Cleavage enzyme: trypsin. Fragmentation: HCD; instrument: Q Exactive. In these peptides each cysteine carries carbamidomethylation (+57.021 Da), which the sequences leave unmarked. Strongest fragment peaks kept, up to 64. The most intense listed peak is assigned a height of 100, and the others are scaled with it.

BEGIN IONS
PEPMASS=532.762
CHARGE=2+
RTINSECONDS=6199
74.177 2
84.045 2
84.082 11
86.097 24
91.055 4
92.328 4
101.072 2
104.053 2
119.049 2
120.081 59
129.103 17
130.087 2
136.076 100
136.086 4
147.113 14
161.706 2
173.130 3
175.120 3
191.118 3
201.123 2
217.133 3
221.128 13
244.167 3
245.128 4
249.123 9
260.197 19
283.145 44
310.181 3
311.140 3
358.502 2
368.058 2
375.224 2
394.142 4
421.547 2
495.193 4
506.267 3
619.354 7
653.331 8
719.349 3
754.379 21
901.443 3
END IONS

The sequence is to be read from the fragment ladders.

The precursor sits at m/z 532.762 with charge 2+, so the neutral mass is 1063.509 Da.

y-ion series, C-terminus onward, starting at 19.018 (water plus a proton):
y1 147.113: +128.095 = K
y2 260.197: +113.084 = L/I
y3 375.224: +115.027 = D
y4 506.267: +131.043 = M
y5 653.331: +147.064 = F
y6 754.379: +101.048 = T
y7 901.443: +147.064 = F
End of the y ladder to MH+: 163.07 = Y

Result: YFTFMDLK, 1063.505 Da (calculated). The ladders do not distinguish L from I.

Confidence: 99%
Fragment annotation:
mz,ion
84.082,imm K-NH3
86.097,imm L/I
104.053,imm M
120.081,imm F
129.103,y1-H2O
130.087,y1-NH3
136.076,imm Y
147.113,y1
221.128,int. FT-CO
249.123,int. FT
260.197,y2
283.145,a2
311.140,b2
375.224,y3
394.142,int. FMD
495.193,int. TFMD
506.267,y4
653.331,y5
754.379,y6
901.443,y7